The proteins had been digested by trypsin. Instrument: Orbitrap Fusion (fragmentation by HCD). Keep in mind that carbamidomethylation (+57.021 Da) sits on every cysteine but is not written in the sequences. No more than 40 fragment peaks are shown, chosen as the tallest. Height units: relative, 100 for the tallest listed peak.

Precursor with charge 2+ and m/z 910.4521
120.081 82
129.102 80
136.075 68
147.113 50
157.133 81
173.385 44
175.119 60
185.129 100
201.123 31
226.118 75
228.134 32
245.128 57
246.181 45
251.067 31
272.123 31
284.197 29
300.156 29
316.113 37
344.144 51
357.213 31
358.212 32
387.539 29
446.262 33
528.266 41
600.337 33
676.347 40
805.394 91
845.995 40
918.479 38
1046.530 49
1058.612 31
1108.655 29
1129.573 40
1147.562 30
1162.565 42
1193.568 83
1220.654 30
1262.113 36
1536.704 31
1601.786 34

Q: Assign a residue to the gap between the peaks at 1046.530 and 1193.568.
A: The interval measures 147.038 and matches methionine (M) with oxidation, residue mass 147.035.

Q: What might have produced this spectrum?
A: ALVDEVM[Oxidation]QLETEAEVK
Match probability: 99%

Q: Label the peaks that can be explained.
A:
129.10  y1-H2O
147.11  y1
157.13  a2
185.13  b2
246.18  y2
284.20  b3
300.16  internal AEV
344.14  internal VDE
357.21  y3-H2O
446.26  y4
528.27  b5
676.35  y6
805.39  y7
918.48  y8
1046.53  y9
1129.57  y10-CH4SO
1193.57  y10
1536.70  y13

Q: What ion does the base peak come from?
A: The ion at m/z 185.129 is b2, corresponding to the first 2 residues (AL), charge 1+.

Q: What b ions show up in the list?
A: b2, b3 and b5.